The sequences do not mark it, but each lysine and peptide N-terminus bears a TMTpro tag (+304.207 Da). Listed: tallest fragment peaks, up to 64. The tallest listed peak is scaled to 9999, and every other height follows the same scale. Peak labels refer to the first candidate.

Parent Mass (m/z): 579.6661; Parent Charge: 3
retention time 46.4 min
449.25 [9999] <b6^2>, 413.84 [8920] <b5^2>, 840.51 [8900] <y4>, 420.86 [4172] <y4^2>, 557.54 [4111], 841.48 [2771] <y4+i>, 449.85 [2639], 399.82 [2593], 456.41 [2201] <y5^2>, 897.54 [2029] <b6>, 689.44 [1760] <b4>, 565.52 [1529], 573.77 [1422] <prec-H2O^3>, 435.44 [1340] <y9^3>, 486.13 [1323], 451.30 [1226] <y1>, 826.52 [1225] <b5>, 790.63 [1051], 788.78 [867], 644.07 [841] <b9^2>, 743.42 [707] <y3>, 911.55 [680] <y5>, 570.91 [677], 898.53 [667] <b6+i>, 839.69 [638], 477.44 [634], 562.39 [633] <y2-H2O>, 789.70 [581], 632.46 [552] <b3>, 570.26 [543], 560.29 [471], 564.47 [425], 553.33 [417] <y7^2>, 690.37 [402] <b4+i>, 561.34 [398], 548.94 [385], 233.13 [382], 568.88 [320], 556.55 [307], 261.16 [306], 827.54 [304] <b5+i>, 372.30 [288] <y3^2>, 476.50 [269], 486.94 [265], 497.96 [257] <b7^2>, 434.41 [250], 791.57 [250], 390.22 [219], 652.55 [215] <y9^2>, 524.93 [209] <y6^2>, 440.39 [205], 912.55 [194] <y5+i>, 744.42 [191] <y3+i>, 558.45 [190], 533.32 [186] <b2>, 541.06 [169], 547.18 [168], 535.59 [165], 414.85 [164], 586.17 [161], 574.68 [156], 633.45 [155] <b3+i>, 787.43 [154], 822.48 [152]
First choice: EVVGHAPYEK
Posterior probability: 99%
Other contenders: none close
Molecular formula: C67[13C]14H127N15[15N]4O22; Monoisotopic mass: 1735.9754 Da; Precursor mass error: +0.6 ppm; Bonds covered: 8 of 9; Protein match: Large ribosomal subunit protein eL36 (RpL36, P49630); Protein's organism: Drosophila melanogaster; Measured neutral mass: 1735.976 Da

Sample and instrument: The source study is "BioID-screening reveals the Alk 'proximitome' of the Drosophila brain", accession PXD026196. The specimen is from Drosophila melanogaster. The sample: material: larval brain; extract: streptavidin pull-down of biotinylated proteins. Enzyme: trypsin. How were the spectra acquired? On Orbitrap Fusion Lumos, using CID. The fragment scans are low resolution (about ±0.5 m/z).